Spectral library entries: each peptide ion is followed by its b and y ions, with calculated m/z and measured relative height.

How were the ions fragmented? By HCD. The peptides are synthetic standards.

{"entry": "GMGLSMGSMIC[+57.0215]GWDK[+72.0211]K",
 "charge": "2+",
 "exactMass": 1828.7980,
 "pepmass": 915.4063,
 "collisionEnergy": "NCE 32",
 "Mz": [147.113, 189.069, 246.091, 347.229, 359.175, 446.207, 462.256, 555.260, 648.335, 705.357, 721.301, 852.341, 978.471, 1253.565],
 "h": [0.34, 0.37, 1.00, 1.00, 0.24, 0.34, 0.37, 0.02, 0.28, 0.51, 0.04, 0.02, 0.04, 0.16],
 "annotation": ["y1", "b2", "b3", "y2", "b4", "b5", "y3", "y8++", "y4", "y5", "b8", "b9", "y7", "y10"]}

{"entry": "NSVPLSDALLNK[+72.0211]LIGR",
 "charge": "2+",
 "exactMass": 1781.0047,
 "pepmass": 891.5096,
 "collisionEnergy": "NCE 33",
 "Mz": [175.119, 202.082, 232.140, 301.151, 345.224, 458.309, 658.425, 741.438, 772.468, 885.552, 998.636, 1069.673, 1184.700, 1271.732, 1384.816, 1481.869],
 "h": [0.14, 0.16, 0.12, 0.18, 0.07, 0.05, 0.05, 0.09, 0.20, 0.23, 0.16, 0.25, 0.12, 0.39, 0.08, 1.00],
 "annotation": ["y1", "b2", "y2", "b3", "y3", "y4", "y5", "y13++", "y6", "y7", "y8", "y9", "y10", "y11", "y12", "y13"]}

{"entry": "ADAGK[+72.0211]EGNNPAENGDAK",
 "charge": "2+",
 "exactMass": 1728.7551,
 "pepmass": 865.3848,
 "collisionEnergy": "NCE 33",
 "Mz": [147.113, 187.071, 218.150, 258.108, 315.130, 333.177, 390.198, 401.190, 504.241, 515.246, 801.374, 815.353, 1215.524],
 "h": [0.16, 0.11, 0.13, 0.06, 0.05, 0.03, 0.14, 0.02, 0.05, 0.07, 1.00, 0.03, 0.05],
 "annotation": ["y1", "b2", "y2", "b3", "b4", "y3", "y4", "y8++", "y5", "b5", "y8", "b8", "y12"]}

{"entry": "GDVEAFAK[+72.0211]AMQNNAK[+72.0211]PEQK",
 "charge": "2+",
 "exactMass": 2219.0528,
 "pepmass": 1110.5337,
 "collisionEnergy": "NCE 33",
 "Mz": [147.113, 272.124, 275.171, 401.167, 404.214, 472.204, 501.267, 619.272, 690.309, 701.383, 772.420, 886.463, 890.425, 961.463, 1000.506, 1128.564, 1259.605, 1330.642, 1334.604, 1530.758, 1601.795],
 "h": [0.06, 0.05, 0.11, 0.03, 0.04, 0.07, 1.00, 0.05, 0.07, 0.13, 0.04, 0.06, 0.03, 0.05, 0.08, 0.06, 0.10, 0.15, 0.03, 0.07, 0.06],
 "annotation": ["y1", "b3", "y2", "b4", "y3", "b5", "y4", "b6", "b7", "y5", "y6", "y7", "b8", "b9", "y8", "y9", "y10", "y11", "b12", "y12", "y13"]}

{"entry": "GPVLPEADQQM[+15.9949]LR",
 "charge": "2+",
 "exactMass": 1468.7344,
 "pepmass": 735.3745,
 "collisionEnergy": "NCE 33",
 "Mz": [155.081, 175.119, 254.150, 288.203, 367.234, 435.238, 552.261, 563.297, 608.803, 691.356, 806.383, 877.420, 1006.462, 1103.515, 1216.599, 1315.667],
 "h": [0.53, 0.17, 0.87, 0.04, 0.11, 0.01, 0.22, 0.02, 0.05, 0.12, 0.07, 0.13, 0.11, 1.00, 0.07, 0.03],
 "annotation": ["b2", "y1", "b3", "y2", "b4", "y3", "y9++", "y4", "y10++", "y5", "y6", "y7", "y8", "y9", "y10", "y11"]}

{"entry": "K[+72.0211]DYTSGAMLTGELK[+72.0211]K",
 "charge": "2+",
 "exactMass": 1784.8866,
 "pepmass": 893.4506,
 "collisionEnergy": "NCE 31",
 "Mz": [147.113, 316.150, 347.229, 460.313, 479.214, 496.278, 580.261, 589.356, 646.377, 654.347, 667.293, 720.340, 724.315, 735.879, 747.425, 795.352, 820.398, 860.509, 926.392, 991.549, 1039.476, 1062.586, 1119.608, 1140.524, 1206.640, 1307.688, 1326.588, 1439.672, 1470.751, 1585.778],
 "h": [0.13, 1.00, 0.36, 0.26, 0.69, 0.01, 0.11, 0.07, 0.31, 0.01, 0.04, 0.01, 0.01, 0.01, 0.77, 0.06, 0.01, 0.26, 0.01, 0.27, 0.02, 0.08, 0.36, 0.01, 0.39, 0.26, 0.01, 0.01, 0.13, 0.05],
 "annotation": ["y1", "b2", "y2", "y3", "b3", "y8++", "b4", "y4", "y5", "y12++", "b5", "b13++", "b6", "y13++", "y6", "b7", "b14++", "y7", "b8", "y8", "b9", "y9", "y10", "b10", "y11", "y12", "b12", "b13", "y13", "y14"]}

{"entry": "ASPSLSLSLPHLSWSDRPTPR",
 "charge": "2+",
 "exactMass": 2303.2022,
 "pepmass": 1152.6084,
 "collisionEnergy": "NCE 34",
 "Mz": [175.119, 256.129, 343.161, 456.245, 543.277, 656.361, 676.347, 743.393, 856.477, 1073.574, 1090.589, 1101.544, 1561.823],
 "h": [0.34, 0.07, 0.20, 0.12, 1.00, 0.22, 0.06, 0.44, 0.18, 0.15, 0.11, 0.33, 0.25],
 "annotation": ["y1", "b3", "b4", "b5", "b6", "b7", "y11++", "b8", "b9", "y19++", "b11", "y9", "y13"]}

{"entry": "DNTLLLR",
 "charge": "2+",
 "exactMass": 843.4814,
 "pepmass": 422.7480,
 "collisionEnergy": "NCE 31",
 "Mz": [175.119, 230.077, 257.689, 288.203, 308.213, 331.125, 365.235, 401.287, 444.209, 514.371, 557.293, 615.419, 670.377, 729.462],
 "h": [0.54, 0.30, 0.08, 0.37, 0.01, 0.13, 0.01, 1.00, 0.03, 0.43, 0.01, 0.54, 0.01, 0.02],
 "annotation": ["y1", "b2", "y4++", "y2", "y5++", "b3", "y6++", "y3", "b4", "y4", "b5", "y5", "b6", "y6"]}

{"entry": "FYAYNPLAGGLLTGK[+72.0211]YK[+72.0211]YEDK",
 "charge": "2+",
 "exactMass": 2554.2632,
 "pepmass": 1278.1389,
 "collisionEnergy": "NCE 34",
 "Mz": [147.113, 262.140, 311.139, 382.176, 391.182, 554.246, 754.362, 869.419, 917.425, 1117.541, 1167.583, 1174.563, 1204.605, 1275.610, 1388.694, 1501.778, 1558.800, 1615.821, 1686.859, 1896.995],
 "h": [0.11, 0.31, 1.00, 0.92, 0.10, 0.44, 0.60, 0.08, 0.74, 0.09, 0.07, 0.59, 0.07, 0.54, 0.27, 0.10, 0.24, 0.62, 0.28, 0.35],
 "annotation": ["y1", "y2", "b2", "b3", "y3", "y4", "y5", "b7", "y6", "y7", "b11", "y8", "y20++", "y9", "y10", "y11", "y12", "y13", "y14", "y16"]}

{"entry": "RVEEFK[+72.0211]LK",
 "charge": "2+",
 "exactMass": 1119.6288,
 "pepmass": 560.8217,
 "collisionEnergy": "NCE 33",
 "Mz": [147.113, 256.177, 260.197, 385.219, 431.227, 460.313, 487.769, 514.262, 607.381, 661.330, 736.424, 861.446, 865.467, 964.535, 974.531],
 "h": [0.54, 0.01, 0.33, 0.06, 0.07, 0.07, 0.02, 0.15, 0.07, 0.32, 0.03, 1.00, 0.04, 0.05, 0.52],
 "annotation": ["y1", "b2", "y2", "b3", "b6++", "y3", "b7++", "b4", "y4", "b5", "y5", "b6", "y6", "y7", "b7"]}

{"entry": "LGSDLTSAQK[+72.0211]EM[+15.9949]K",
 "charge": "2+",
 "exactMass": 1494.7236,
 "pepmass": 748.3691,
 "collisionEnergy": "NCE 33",
 "Mz": [147.113, 171.113, 258.145, 294.148, 373.172, 423.191, 486.256, 623.307, 751.365, 822.403, 909.435, 1010.482, 1123.566, 1325.625, 1382.647],
 "h": [0.44, 0.47, 0.37, 0.26, 0.76, 0.18, 0.09, 0.37, 0.20, 0.33, 0.72, 1.00, 0.19, 0.18, 0.11],
 "annotation": ["y1", "b2", "b3", "y2", "b4", "y3", "b5", "y4", "y5", "y6", "y7", "y8", "y9", "y11", "y12"]}

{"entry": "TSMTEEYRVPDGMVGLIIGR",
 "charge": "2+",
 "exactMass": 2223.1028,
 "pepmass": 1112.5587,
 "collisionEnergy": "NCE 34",
 "Mz": [175.119, 189.087, 232.140, 345.224, 458.309, 550.218, 571.393, 628.414, 727.482, 773.432, 827.366, 837.953, 858.523, 915.544, 998.425, 1097.493, 1127.624, 1226.693, 1309.573, 1366.594, 1497.635, 1653.725, 1766.809],
 "h": [0.32, 0.06, 0.09, 0.06, 0.06, 0.03, 0.04, 0.06, 0.03, 0.31, 0.11, 0.11, 0.03, 1.00, 0.13, 0.10, 0.50, 0.18, 0.65, 0.04, 0.05, 0.05, 0.05],
 "annotation": ["y1", "b2", "y2", "y3", "y4", "b5", "y5", "y6", "y7", "y14++", "b15++", "y15++", "y8", "y9", "b8", "b9", "y11", "y12", "b11", "b12", "b13", "b15", "b16"]}